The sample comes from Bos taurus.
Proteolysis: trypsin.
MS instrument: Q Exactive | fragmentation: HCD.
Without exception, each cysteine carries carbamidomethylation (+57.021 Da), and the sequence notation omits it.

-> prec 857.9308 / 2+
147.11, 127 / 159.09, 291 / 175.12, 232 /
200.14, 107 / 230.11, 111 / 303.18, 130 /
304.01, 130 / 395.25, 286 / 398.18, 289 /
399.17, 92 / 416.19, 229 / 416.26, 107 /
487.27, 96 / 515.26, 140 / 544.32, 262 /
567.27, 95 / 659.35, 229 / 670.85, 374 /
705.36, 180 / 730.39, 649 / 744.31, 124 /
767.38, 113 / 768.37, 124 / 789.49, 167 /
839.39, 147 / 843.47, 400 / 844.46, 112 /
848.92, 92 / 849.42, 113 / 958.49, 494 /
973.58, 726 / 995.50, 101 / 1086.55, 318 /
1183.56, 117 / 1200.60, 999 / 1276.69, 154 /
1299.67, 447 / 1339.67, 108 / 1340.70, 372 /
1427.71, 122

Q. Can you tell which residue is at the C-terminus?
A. Arginine, i.e. R.

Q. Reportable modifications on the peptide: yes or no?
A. No modifications to list.

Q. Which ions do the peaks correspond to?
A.
* 175.12 = y1 +R
* 303.18 = y2 +Q
* 416.26 = y3 +L
* 544.32 = y4 +Q
* 659.35 = y5 +D
* 730.39 = y6 +A
* 843.47 = y7 +I
* 958.49 = y8 +D
* 1086.55 = y9 +Q
* 1200.60 = y10 +N
* 1299.67 = y11 +V
* 1427.71 = y12 +Q
* 416.19 = b3 +WTQ
* 515.26 = b4 +V
* 1183.56 = y10-NH3
* 705.36 = y12-H2O²⁺
* 398.18 = b3-H2O
* 399.17 = b3-NH3
* 487.27 = a4
* 848.92 = precursor-H2O²⁺
* 849.42 = precursor-NH3²⁺
* 230.11 = int(TQ)
* 159.09 = imm(W)

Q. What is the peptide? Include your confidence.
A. {"WTQVNQDIADQLQR": 0.99}

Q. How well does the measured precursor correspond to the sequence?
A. The calculated m/z is 857.9290, so the error is +2.1 ppm.

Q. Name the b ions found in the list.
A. b3 and b4.

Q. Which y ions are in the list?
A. y1, y2, y3, y4, y5, y6, y7, y8, y9, y10, y11 and y12.